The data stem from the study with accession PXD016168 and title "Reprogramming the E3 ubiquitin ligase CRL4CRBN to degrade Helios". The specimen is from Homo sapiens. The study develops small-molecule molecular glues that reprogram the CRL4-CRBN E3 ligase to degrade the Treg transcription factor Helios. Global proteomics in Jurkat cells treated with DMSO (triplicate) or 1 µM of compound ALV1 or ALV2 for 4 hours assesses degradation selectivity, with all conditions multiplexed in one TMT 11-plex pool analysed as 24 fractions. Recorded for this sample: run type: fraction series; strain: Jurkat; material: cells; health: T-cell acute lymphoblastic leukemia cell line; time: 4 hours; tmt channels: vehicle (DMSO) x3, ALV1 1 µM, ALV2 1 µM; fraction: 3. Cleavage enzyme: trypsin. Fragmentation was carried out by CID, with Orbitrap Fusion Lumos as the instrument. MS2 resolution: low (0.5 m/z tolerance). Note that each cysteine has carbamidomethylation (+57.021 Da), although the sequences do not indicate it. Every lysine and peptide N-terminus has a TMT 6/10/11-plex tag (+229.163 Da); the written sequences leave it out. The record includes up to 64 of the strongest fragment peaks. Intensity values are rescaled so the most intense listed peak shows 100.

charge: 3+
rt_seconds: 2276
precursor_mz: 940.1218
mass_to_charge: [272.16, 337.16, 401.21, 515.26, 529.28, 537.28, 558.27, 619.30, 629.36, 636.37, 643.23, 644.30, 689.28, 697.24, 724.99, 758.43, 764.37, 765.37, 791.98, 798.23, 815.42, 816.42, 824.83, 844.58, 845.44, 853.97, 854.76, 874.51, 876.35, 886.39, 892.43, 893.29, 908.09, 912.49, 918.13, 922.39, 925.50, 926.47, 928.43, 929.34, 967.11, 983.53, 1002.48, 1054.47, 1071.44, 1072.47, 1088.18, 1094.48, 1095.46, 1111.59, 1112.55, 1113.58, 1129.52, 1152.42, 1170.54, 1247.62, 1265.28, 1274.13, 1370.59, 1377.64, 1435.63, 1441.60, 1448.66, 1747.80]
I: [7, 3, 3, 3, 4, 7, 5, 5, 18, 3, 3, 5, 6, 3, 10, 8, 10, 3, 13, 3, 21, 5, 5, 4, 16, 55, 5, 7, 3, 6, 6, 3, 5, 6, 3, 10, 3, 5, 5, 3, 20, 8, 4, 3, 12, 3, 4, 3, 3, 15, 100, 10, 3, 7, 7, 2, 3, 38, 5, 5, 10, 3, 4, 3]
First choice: AQEAPGQ(+0.98)AEPPAAAEVQGAGNENEPR
Confidence: fairly high, 95%
Modified residues: deamidation on Q7
Chemical formula: C114[13C]4H185N34[15N]O45
Precursor mass error: +2.4 ppm
Share of listed intensity explained: 71%
Neutral mass: 2817.344 Da
Labelled peaks:
- b9, 1112.55
- y17 2+, 853.97
- b24 2+, 1274.13
- y7, 815.42
- b18 2+, 967.11
- b4, 629.36
- y10, 1071.44
- b9 isotope, 1113.58
- b13 2+, 724.99
- b8, 983.53
- y6, 758.43
- y2, 272.16
- b16 2+, 874.51
- y11, 1170.54
- y8, 886.39
- b7, 912.49
- y13, 1370.59
- b15 2+, 824.83
- b12, 1377.64
- y9-NH3, 926.47
- b3, 558.27
- y7 isotope, 816.42
- y5, 644.30
- b19 2+, 1002.48
- b13, 1448.66
- b21 2+, 1088.18
- y9-H2O, 925.50
- y4, 515.26
- y10 isotope, 1072.47
- y3, 401.21
- y10-NH3, 1054.47
- b16, 1747.80
- b24-H2O 2+, 1265.28
- b9-H2O, 1094.48
- y14, 1441.60